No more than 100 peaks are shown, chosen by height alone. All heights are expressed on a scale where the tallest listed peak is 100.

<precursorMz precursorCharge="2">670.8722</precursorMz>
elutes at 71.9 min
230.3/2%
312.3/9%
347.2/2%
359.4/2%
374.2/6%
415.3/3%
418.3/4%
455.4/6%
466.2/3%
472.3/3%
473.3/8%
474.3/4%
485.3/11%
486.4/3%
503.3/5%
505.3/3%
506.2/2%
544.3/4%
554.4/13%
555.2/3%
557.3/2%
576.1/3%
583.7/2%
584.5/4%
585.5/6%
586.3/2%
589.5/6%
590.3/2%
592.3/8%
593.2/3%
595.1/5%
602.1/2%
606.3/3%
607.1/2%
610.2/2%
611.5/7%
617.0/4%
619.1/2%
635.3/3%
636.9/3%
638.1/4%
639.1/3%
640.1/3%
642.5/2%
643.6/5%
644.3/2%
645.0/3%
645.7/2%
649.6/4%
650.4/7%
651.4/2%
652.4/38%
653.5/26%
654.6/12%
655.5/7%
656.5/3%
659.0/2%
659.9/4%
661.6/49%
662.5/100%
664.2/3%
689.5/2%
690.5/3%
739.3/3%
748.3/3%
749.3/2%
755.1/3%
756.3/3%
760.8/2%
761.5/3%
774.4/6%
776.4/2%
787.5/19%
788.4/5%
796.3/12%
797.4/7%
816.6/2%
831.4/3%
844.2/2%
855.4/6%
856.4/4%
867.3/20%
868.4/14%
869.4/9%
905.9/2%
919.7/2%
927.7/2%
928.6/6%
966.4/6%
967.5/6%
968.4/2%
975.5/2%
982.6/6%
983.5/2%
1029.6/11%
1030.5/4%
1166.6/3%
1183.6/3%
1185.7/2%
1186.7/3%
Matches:
1) [TMT6plex]-ELISDLEHR - 95%
Modified residues: a TMT 6/10/11-plex tag on the N-terminus; Molecular formula: C55[13C]4H98N15[15N]O19; Precursor mass error: -0.0 ppm; Cleavages seen: 6 of 8; Organism: Homo sapiens; Observed mass: 1339.730 Da; Order not shown by the fragments: S4-D5, L6-E7
Explained peaks: 312.3 -> y2, 359.4 -> b1, 472.3 -> b2, 554.4 -> y4, 555.2 -> y4 iso1, 557.3 -> a3, 585.5 -> b3, 586.3 -> b3 iso1, 652.4 -> y5-NH3, 661.6 -> prec-H2O^2+, 787.5 -> b5, 788.4 -> b5 iso1, 982.6 -> y8, 983.5 -> y8 iso1, 1029.6 -> b7, 1030.5 -> b7 iso1, 1166.6 -> b8

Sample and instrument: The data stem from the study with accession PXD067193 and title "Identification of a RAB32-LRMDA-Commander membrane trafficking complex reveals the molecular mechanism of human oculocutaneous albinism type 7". The sample under study is from Homo sapiens. enzyme=trypsin. How were the ions fragmented? By CID. Low-resolution MS/MS; allow 0.5 m/z on fragment masses.